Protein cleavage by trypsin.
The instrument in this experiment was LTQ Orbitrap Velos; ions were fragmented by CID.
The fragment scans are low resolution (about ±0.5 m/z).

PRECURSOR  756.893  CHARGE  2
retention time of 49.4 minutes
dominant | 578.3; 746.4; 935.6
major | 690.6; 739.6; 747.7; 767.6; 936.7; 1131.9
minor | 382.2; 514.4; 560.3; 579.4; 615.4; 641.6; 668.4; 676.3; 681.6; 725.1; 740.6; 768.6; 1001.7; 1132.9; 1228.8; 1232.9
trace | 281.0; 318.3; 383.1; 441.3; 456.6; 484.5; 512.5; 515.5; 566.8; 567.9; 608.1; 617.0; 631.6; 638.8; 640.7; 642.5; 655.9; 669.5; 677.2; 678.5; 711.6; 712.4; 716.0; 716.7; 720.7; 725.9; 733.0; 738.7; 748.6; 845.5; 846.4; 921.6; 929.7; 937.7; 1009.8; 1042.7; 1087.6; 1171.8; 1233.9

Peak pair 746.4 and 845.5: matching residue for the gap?
Taking the difference yields 99.1, in agreement with valine (V), residue mass 99.1.

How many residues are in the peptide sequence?
Length: 16 residues.

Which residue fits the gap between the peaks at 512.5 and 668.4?
Difference 155.9, in line with arginine (R) (residue mass 156.1).

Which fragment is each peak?
281.0 [y2] | 382.2 [y3] | 383.1 [y3 13C] | 484.5 [a7] | 512.5 [b7] | 560.3 [y5-H2O] | 578.3 [y5] | 579.4 [y5 13C] | 668.4 [b8] | 669.5 [b8 13C] | 690.6 [b15^2+] | 746.4 [y7] | 747.7 [p-H2O^2+] | 767.6 [b9] | 768.6 [b9 13C] | 845.5 [y8] | 935.6 [b11] | 936.7 [b11 13C] | 1001.7 [y9] | 1131.9 [b13] | 1132.9 [b13 13C] | 1171.8 [y11] | 1228.8 [y12] | 1232.9 [b14] | 1233.9 [b14 13C]

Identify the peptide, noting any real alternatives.
AGGVGGLRVPAPVTM(ox)D
Match probability: 99%

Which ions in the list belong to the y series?
y2, y3, y5, y7, y8, y9, y11 and y12.

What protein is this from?
Nucleoplasmin-3 (NPM3, O75607), residues 20 to 35.

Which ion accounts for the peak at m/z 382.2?
The signal at m/z 382.2 corresponds to y3, namely the last 3 residues (TMD), charge 1+.